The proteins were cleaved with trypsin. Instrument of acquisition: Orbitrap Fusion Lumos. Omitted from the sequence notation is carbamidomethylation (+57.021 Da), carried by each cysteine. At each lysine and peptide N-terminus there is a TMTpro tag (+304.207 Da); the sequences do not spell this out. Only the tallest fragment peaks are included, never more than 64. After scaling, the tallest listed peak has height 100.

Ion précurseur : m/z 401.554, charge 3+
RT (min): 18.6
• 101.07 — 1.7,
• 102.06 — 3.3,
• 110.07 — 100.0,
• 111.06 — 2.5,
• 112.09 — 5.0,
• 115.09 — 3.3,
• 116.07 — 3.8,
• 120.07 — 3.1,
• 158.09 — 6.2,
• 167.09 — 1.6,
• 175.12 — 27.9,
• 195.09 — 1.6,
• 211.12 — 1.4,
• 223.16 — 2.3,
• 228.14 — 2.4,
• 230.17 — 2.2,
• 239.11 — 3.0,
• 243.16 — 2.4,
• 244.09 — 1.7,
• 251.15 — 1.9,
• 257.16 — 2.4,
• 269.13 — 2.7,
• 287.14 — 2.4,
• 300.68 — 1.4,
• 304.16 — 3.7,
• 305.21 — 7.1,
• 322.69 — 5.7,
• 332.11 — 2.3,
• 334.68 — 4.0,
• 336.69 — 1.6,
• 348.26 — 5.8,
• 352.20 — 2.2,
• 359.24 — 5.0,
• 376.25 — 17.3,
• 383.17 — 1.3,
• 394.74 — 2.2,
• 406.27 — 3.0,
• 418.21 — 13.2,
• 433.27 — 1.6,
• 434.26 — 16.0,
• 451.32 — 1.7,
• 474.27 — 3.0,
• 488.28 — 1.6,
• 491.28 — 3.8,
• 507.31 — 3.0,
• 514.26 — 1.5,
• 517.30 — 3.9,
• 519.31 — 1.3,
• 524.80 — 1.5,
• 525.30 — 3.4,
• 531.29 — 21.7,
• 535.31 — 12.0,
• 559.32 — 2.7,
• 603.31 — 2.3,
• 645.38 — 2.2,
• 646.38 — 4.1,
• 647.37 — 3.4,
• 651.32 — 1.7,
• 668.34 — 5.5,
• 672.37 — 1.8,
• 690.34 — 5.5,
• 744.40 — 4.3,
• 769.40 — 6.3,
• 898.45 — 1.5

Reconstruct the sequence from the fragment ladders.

At charge 3+, a precursor m/z of 401.554 gives a neutral mass of 1201.640 Da.

y series, reading in from the C-terminus, initial value water plus a proton (19.018):
y1 175.12: +156.10 = R
y2 304.16: +129.04 = E
y3 418.21: +114.05 = N
y4 531.29: +113.08 = L/I
y5 668.34: +137.05 = H
y6 769.40: +101.06 = T
Intact peptide (MH+) less the final y ion: 433.25 = E with the terminal +304.21

With a proton (1.007) as the starting point, the b ladder from the N-terminus reads:
b1 434.26: +433.25 = E with the terminal +304.21
b2 535.31: +101.05 = T
b3 672.37: +137.06 = H

The matched sequence, ETHLNER, has a theoretical mass of 1201.638 Da. Telling L from I takes more than these masses.

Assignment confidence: confident, 99%
Marked peaks: {"110.07": "H immonium", "175.12": "y1", "531.29": "y4", "434.26": "b1", "418.21": "y3", "535.31": "b2", "305.21": "whole tag", "769.40": "y6", "158.09": "y1-NH3", "668.34": "y5", "112.09": "R-NH3 immonium", "334.68": "y5++", "517.30": "b2-H2O", "304.16": "y2", "102.06": "E immonium", "406.27": "a1", "507.31": "a2", "239.11": "int. TH", "287.14": "y2-NH3", "228.14": "int. LN", "223.16": "int. HL-CO", "352.20": "int. THL", "251.15": "int. HL", "672.37": "b3", "244.09": "int. NE", "651.32": "y5-NH3", "336.69": "b3++", "514.26": "y4-NH3", "211.12": "int. TH-CO"}